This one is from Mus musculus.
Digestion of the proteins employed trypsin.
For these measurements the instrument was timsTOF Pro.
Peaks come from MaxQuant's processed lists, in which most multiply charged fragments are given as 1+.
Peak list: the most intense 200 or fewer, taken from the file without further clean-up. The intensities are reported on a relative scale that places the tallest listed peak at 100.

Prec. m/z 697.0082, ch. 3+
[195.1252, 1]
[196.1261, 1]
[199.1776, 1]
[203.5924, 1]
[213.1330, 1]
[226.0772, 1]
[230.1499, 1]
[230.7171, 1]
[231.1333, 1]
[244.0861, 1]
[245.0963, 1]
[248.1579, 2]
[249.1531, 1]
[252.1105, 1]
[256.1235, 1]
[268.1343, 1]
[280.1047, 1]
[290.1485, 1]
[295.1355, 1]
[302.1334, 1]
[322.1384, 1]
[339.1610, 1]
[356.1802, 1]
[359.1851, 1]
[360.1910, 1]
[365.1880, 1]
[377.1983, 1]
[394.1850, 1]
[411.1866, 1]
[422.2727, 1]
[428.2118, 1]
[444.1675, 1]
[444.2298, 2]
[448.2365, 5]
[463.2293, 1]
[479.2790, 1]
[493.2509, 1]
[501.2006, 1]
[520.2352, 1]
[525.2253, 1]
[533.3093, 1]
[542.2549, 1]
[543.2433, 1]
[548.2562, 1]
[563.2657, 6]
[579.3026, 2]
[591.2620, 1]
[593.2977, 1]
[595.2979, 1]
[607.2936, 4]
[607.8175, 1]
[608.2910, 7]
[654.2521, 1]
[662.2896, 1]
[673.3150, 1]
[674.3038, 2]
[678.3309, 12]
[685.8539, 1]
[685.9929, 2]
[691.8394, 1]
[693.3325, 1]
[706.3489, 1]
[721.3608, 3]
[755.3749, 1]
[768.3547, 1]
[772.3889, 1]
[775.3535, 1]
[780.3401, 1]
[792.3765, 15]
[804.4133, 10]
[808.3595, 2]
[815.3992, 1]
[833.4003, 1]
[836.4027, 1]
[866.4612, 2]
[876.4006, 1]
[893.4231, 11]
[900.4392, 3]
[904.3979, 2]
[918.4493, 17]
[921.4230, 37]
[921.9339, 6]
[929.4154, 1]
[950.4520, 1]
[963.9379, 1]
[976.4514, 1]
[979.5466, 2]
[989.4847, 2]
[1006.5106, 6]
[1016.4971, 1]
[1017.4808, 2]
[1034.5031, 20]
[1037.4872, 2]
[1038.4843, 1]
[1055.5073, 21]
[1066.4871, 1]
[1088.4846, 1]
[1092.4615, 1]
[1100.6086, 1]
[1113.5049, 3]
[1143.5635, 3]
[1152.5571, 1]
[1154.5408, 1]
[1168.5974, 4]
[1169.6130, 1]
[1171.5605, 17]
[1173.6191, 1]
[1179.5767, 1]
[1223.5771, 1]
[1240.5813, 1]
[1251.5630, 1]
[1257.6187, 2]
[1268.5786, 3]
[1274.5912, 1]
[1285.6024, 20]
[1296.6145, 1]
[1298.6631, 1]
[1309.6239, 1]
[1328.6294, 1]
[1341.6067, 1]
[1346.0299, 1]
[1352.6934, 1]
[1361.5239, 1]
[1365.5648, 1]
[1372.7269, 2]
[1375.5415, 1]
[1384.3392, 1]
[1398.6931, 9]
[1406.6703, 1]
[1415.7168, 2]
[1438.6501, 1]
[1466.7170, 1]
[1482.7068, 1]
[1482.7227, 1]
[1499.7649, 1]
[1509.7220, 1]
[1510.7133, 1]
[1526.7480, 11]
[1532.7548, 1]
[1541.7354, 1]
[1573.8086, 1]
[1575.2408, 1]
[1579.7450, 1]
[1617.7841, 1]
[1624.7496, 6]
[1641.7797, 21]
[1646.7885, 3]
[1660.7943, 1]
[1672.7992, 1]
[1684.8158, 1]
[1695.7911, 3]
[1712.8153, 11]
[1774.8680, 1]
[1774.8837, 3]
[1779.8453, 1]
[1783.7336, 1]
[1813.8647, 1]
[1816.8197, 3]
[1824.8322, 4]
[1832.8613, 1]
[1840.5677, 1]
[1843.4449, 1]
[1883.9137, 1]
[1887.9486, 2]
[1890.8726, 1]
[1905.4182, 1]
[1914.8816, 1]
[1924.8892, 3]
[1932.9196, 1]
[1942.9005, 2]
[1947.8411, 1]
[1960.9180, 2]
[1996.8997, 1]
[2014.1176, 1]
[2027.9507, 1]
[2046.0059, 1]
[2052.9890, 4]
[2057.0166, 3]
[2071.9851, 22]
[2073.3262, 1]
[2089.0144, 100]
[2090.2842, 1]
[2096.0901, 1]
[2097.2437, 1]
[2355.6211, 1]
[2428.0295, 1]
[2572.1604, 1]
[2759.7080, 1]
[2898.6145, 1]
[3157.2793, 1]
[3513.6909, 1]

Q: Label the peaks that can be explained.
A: 248.1579 (y2) | 377.1983 (y3) | 448.2365 (y4) | 563.2657 (y5) | 804.4133 (y7) | 918.4493 (y8) | 1055.5073 (y9) | 1168.5974 (y10) | 706.3489 (y12++) | 1482.7068 (y13) | 1932.9196 (y16) | 444.2298 (b3) | 607.2936 (b4) | 678.3309 (b5) | 792.3765 (b6) | 921.4230 (b7) | 1034.5031 (b8) | 1171.5605 (b9) | 1285.6024 (b10) | 1398.6931 (b11) | 1526.7480 (b12) | 1641.7797 (b13) | 1712.8153 (b14) | 1942.9005 (b16) | 230.1499 (y2-H2O) | 231.1333 (y2-NH3) | 359.1851 (y3-H2O) | 673.3150 (y6-H2O) | 674.3038 (y6-NH3) | 900.4392 (y8-H2O) | 1037.4872 (y9-H2O) | 1813.8647 (y15-H2O) | 1914.8816 (y16-H2O) | 775.3535 (b6-NH3) | 904.3979 (b7-NH3) | 1016.4971 (b8-H2O) | 1017.4808 (b8-NH3) | 1154.5408 (b9-NH3) | 1268.5786 (b10-NH3) | 1509.7220 (b12-NH3) | 755.3749 (b12-NH3++) | 1624.7496 (b13-NH3) | 1695.7911 (b14-NH3) | 1824.8322 (b15-NH3) | 1924.8892 (b16-H2O) | 579.3026 (a4) | 893.4231 (a7) | 1006.5106 (a8) | 1143.5635 (a9) | 1684.8158 (a14) | 2089.0144 (p) | 252.1105 (internal HN) | 302.1334 (internal AET) | 428.2118 (internal ANEI) | 493.2509 (internal HNLQ) | 1038.4843 (y9-H2O isotope)

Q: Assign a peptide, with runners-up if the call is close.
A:
* RTWYANEIHNLQDAETK | 99%

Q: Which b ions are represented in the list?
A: b3, b4, b5, b6, b7, b8, b9, b10, b11, b12, b13, b14 and b16.